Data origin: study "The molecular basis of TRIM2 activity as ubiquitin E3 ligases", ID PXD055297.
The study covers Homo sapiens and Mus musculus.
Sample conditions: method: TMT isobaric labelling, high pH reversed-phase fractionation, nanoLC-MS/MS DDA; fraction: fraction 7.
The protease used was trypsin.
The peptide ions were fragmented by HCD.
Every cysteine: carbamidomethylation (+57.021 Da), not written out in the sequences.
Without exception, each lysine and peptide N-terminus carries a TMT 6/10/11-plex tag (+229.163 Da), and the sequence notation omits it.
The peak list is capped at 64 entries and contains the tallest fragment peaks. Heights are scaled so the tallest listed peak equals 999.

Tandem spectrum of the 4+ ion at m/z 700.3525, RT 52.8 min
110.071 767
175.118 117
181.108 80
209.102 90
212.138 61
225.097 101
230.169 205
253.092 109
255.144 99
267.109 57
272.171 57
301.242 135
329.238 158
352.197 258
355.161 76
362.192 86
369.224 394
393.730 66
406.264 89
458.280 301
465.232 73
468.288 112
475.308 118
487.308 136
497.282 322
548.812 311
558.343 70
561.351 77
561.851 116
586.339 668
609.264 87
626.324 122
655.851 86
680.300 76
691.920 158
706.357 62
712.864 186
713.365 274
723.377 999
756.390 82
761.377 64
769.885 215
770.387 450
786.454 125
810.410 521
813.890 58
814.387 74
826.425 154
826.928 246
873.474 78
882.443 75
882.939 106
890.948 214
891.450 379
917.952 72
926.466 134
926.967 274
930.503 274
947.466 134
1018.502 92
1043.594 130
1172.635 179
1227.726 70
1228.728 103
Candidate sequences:
  VEQLSSGLEHDNLEAHSPEQPPR [99%]
Intensity explained: 80% | Bond coverage: 19 of 22 | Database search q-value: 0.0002 | Source protein: Pyridoxal-dependent decarboxylase domain-containing protein 1 (Pdxdc1, Q99K01) | Protein positions: 732-754 | Species: Mus musculus | Measured neutral mass: 2797.381 Da | Order taken from the database: L4-S5, S6-G7, H10-D11
Fragment assignments: 175.118 is y1, 272.171 is y2, 369.224 is y3, 497.282 is y4, 626.324 is y5, 723.377 is y6, 362.192 is y6^2, 810.410 is y7, 947.466 is y8, 1018.502 is y9, 813.890 is y14^2, 329.238 is b1, 458.280 is b2, 586.339 is b3, 786.454 is b5, 930.503 is b7, 1043.594 is b8, 1172.635 is b9, 712.864 is b11^2, 769.885 is b12^2, 826.425 is b13^2, 890.948 is b14^2, 926.466 is b15^2, 255.144 is y2-NH3, 352.197 is y3-NH3, 706.357 is y6-NH3, 465.232 is y8-H2O^2, 761.377 is b12-NH3^2, 882.443 is b14-NH3^2, 917.952 is b15-NH3^2, 301.242 is a1, 558.343 is a3, 181.108 is AH-CO internal, 209.102 is AH internal, 225.097 is HS internal, 253.092 is HD internal, 267.109 is EH internal, 355.161 is PEQ internal, 110.071 is Imm-H, 230.169 is whole tag, 713.365 is b11^2 iso1, 814.387 is y14^2 iso1, 826.928 is b13^2 iso1, 882.939 is b14-NH3^2 iso1, 891.450 is b14^2 iso1, 926.967 is b15^2 iso1